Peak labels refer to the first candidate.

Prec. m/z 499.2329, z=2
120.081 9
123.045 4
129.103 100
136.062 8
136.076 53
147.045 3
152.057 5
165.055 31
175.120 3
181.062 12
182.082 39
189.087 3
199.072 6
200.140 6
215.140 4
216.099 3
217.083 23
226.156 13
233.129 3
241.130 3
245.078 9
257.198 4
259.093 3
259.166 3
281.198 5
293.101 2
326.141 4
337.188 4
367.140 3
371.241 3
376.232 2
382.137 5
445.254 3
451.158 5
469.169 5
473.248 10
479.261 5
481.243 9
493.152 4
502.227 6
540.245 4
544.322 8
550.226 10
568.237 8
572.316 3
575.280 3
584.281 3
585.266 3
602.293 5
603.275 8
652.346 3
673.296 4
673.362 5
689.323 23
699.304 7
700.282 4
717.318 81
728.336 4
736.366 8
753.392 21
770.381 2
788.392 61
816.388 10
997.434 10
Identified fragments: 182.082 [y1] | 652.346 [y5] | 753.392 [y6] | 245.078 [b2] | 502.227 [b4] | 603.275 [b5] | 717.318 [b6] | 816.388 [b7] | 736.366 [y6-NH3] | 585.266 [b5-H2O] | 699.304 [b6-H2O] | 217.083 [a2] | 575.280 [a5] | 689.323 [a6] | 788.392 [a7] | 473.248 [int. TRTN] | 136.076 [immonium Y]
Peptide call: DETRTNVY [secure]
Molecular formula: C41H64N12O17
Monoisotopic mass: 996.4512 Da
Precursor error: +0.0 ppm
Matched intensity: 51%
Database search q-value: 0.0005
Source protein: Rab11 family-interacting protein 4 (RAB11FIP4, Q86YS3)
Position in protein: 236-243
Observed mass: 996.451 Da
Order taken from the database: D1-E2

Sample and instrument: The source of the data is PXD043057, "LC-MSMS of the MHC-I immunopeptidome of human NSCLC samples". The origin of the sample is Homo sapiens. Experimental condition: material: lung tumor tissue; clinical group: non-small cell lung carcinoma; extract: MHC class I immunoprecipitation (W6/32), eluted peptides. No enzymatic digestion preceded the measurement of these peptides. Mass spectrometer: orbitrap.